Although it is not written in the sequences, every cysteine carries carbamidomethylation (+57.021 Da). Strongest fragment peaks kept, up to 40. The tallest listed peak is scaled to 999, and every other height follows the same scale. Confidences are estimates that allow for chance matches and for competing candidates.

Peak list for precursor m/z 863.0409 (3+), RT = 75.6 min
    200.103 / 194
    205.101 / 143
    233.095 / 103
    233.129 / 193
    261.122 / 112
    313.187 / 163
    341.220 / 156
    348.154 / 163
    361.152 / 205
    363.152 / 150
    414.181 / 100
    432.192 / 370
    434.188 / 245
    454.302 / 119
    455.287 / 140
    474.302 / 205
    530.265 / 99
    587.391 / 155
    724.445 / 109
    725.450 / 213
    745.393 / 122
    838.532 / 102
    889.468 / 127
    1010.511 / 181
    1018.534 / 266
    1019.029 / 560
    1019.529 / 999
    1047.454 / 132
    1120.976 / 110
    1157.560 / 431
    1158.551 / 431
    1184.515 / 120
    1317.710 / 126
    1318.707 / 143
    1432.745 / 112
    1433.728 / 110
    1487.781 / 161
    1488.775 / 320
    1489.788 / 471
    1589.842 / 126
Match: SPYYN(+0.98)VSDEISFHCYDGYTLR, uncertain, 45%
Fragment ions: 348.154 b3 | 1047.454 y8 | 1184.515 y9

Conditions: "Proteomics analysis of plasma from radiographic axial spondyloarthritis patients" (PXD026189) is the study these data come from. The material is from Homo sapiens. The digestion used trypsin. Acquisition instrument: Q Exactive HF.